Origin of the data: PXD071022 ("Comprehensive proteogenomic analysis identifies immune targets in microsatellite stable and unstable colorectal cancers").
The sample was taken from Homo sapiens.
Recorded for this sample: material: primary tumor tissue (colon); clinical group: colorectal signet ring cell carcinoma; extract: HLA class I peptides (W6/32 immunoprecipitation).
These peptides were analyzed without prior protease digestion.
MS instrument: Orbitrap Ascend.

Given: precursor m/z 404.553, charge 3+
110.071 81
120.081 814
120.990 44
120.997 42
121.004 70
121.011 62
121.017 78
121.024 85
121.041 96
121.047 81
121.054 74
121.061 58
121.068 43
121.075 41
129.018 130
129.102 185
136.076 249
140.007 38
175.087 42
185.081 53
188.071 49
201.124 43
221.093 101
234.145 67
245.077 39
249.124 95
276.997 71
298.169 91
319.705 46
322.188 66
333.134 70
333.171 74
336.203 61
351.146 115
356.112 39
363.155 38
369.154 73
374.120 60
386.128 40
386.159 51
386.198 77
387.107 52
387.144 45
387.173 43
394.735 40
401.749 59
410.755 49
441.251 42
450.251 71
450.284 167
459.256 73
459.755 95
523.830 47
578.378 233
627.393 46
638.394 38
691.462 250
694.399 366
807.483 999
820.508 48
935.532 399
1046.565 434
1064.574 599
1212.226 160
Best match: FEDEIKKRF 99%
Bond coverage: 8 of 8 | Source protein: WD repeat-containing protein 48 (WDR48, Q8TAF3) | Measured neutral mass: 1210.637 Da | Order taken from the database: none
What each peak is:
imm(F) 120.081
y8 1064.574
b8 1046.565
y7 935.532
y5 691.462
y4 578.378
y3 450.284
y7-NH3^2+ 459.755
a2 249.124
y2 322.188
internal-EDE 374.120
y6-H2O^2+ 401.749
y6^2+ 410.755
y6 820.508
internal-EDE-H2O 356.112
internal-ED 245.077